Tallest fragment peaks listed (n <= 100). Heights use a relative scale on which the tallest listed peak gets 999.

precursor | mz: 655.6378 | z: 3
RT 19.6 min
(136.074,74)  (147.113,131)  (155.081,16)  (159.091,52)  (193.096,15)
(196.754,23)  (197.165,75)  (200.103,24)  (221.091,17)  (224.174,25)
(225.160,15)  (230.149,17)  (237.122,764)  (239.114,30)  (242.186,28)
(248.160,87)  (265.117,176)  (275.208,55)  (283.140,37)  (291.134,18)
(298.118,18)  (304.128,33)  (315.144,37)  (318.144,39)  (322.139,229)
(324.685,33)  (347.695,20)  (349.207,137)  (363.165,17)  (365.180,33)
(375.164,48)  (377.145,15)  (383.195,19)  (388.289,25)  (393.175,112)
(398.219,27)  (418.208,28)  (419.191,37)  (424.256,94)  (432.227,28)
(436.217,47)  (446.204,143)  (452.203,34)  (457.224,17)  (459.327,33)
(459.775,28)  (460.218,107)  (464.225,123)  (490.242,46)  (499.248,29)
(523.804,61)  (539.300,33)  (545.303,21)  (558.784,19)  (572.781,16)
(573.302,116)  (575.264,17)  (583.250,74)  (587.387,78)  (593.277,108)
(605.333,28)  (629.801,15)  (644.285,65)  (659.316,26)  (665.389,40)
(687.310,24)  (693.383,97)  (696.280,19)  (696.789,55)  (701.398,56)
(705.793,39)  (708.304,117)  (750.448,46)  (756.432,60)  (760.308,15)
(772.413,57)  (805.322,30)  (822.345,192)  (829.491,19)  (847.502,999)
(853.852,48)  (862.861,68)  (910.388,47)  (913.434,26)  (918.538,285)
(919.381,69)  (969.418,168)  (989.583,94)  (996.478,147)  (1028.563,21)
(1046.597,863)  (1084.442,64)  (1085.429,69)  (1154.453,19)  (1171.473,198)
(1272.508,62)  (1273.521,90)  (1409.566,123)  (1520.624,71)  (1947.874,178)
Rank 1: KLWQHTSDFNDEDTTK
Assignment confidence: 99%
Modified residues: none; Molecular formula: C85H125N23O31; Precursor error: +0.2 ppm; Bonds covered: 12 of 15; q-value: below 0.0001; From protein: Cytochrome P450 (SMACR_03578, A0A8S9A629); Position in protein: 82-97; Species: Sordaria macrospora; Neutral mass: 1963.892 Da; Order taken from the database: K1-L2, W3-Q4, E12-D13
Labelled peaks: 147.113 -> y1, 159.091 -> imm W, 224.174 -> b2-H2O, 225.160 -> b2-NH3, 230.149 -> y2-H2O, 242.186 -> b2, 248.160 -> y2, 349.207 -> y3, 377.145 -> int DFN, 432.227 -> b7-H2O++, 452.203 -> int WQH, 539.300 -> b4-NH3, 575.264 -> y5-H2O, 593.277 -> y5, 665.389 -> a5, 693.383 -> b5, 708.304 -> y6, 805.322 -> y7-NH3, 822.345 -> y7, 853.852 -> y14-NH3++, 910.388 -> y15-NH3++, 969.418 -> y8, 996.478 -> b8, 1084.442 -> y9, 1154.453 -> y10-NH3, 1171.473 -> y10, 1272.508 -> y11, 1273.521 -> y11 isotope, 1409.566 -> y12, 1520.624 -> y13-NH3
Probable second peptide in the scan: TYGAAPYGAAIKK, charge 2, m/z 655.86; its peaks: 265.117 -> b2, 275.208 -> y2, 322.139 -> b3, 388.289 -> y3, 393.175 -> b4, 459.327 -> y4, 587.387 -> y6, 750.448 -> y7, 847.502 -> y8, 918.538 -> y9, 1046.597 -> y11

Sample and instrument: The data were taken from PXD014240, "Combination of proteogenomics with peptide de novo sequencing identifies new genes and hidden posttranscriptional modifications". Sample organism: Sordaria macrospora. Sample conditions: strain: R19027 (wild type); genotype: wild type; genome: PRJNA391581; material: mycelium; time: 7 days; medium: BMM liquid medium; method: trypsin digestion, pH 8. Digestion of the proteins employed trypsin.